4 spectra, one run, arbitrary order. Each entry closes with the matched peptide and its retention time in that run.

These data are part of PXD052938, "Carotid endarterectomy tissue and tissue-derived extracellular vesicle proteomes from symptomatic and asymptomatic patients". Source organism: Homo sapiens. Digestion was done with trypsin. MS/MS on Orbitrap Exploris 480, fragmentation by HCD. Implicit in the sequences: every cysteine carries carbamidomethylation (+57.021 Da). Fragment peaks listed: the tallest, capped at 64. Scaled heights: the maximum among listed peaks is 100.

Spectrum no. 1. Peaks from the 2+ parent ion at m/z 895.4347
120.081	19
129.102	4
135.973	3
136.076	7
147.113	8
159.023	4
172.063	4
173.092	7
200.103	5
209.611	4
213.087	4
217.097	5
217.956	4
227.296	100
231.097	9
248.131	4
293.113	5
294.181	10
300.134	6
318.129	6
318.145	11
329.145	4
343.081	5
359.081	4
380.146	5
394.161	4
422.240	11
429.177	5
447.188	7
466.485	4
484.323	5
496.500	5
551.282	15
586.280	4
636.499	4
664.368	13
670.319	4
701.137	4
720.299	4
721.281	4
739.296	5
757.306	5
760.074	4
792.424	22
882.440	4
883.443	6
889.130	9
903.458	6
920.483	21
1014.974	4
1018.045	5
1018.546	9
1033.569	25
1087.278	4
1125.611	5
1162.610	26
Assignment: FSTEYELQQLEQFK
Confidence: 0.99
Fragment annotation: 120.081 (imm F); 129.102 (y_1-H2O); 136.076 (imm Y); 147.113 (y_1); 213.087 (internal-TE-H2O); 217.097 (b_2-H2O); 231.097 (internal-TE); 293.113 (internal-EY); 294.181 (y_2); 318.129 (internal-STE); 318.145 (b_3-H2O); 394.161 (internal-TEY); 422.240 (y_3); 447.188 (b_4-H2O); 551.282 (y_4); 664.368 (y_5); 739.296 (b_6-H2O); 757.306 (b_6); 792.424 (y_6); 903.458 (y_7-NH3); 920.483 (y_7); 1033.569 (y_8); 1162.610 (y_9)
Elution time: 68.7 minutes

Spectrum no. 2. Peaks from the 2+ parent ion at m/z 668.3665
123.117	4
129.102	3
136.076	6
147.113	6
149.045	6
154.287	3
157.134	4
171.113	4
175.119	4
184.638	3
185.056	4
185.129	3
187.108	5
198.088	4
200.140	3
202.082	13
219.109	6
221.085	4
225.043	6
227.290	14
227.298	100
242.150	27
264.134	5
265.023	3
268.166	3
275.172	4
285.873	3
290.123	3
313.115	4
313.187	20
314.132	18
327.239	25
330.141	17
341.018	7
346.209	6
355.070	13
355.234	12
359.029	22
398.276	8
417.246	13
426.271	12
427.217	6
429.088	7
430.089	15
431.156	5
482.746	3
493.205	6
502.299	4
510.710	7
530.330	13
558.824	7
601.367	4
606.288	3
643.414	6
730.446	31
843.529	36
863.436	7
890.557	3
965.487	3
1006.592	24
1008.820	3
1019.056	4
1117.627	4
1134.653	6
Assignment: SNQYLSILAAQK
Confidence: 0.99
Fragment annotation: 129.102 (y_1-H2O); 136.076 (imm Y); 147.113 (y_1); 185.056 (b_2-NH3); 202.082 (b_2); 275.172 (y_2); 313.115 (b_3-NH3); 330.141 (b_3); 346.209 (y_3); 417.246 (y_4); 493.205 (b_4); 530.330 (y_5); 558.824 (y_10-H2O++); 606.288 (b_5); 643.414 (y_6); 730.446 (y_7); 843.529 (y_8); 1006.592 (y_9); 1117.627 (y_10-NH3); 1134.653 (y_10)
Elution time: 49.9 minutes

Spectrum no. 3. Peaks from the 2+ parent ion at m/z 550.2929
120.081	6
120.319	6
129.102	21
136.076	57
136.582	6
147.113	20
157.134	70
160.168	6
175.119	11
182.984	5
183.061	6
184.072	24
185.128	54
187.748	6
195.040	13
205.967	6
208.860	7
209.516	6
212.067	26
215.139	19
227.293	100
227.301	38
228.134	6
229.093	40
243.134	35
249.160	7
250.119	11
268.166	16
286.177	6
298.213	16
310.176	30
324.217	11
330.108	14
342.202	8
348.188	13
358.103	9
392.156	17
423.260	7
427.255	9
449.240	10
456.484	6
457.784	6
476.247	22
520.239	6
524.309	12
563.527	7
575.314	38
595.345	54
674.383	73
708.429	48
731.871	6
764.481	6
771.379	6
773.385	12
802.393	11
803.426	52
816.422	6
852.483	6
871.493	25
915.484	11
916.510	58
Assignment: NNYIATIYK
Confidence: 0.99
Fragment annotation: 129.102 (y_1-H2O); 136.076 (imm Y); 147.113 (y_1); 212.067 (b_2-NH3); 229.093 (b_2); 268.166 (internal-IAT-H2O); 286.177 (internal-IAT); 310.176 (y_2); 392.156 (b_3); 423.260 (y_3); 449.240 (internal-YIAT); 524.309 (y_4); 595.345 (y_5); 708.429 (y_6); 773.385 (b_7-NH3); 871.493 (y_7)
Likely also present: ALLEVVQSGGK (2+, m/z 550.82): 185.128 (b_2); 298.213 (b_3); 348.188 (y_4); 427.255 (b_4); 476.247 (y_5); 575.314 (y_6); 674.383 (y_7); 803.426 (y_8); 916.510 (y_9)
Elution time: 36.3 minutes

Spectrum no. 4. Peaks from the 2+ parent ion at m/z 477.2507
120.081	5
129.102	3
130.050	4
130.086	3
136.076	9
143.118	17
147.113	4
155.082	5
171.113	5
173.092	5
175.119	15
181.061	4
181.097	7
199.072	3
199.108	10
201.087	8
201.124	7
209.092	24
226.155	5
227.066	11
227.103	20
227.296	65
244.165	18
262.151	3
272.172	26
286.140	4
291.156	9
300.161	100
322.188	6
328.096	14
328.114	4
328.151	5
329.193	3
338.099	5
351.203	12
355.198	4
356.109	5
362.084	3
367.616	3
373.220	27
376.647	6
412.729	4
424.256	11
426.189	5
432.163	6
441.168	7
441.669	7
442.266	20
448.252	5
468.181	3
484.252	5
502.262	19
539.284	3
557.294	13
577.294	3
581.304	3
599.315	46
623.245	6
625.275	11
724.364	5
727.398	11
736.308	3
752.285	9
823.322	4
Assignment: EPGLDPTPK
Confidence: 0.99
Fragment annotation: 129.102 (y_1-H2O); 130.086 (y_1-NH3); 147.113 (y_1); 199.108 (a_2); 209.092 (b_2-H2O); 226.155 (y_2-H2O); 227.103 (b_2); 244.165 (y_2); 286.140 (internal-GLD); 355.198 (y_7-H2O++); 412.729 (y_8++); 424.256 (y_4-H2O); 442.266 (y_4); 539.284 (y_5-H2O); 557.294 (y_5); 727.398 (y_7)
Elution time: 17.8 minutes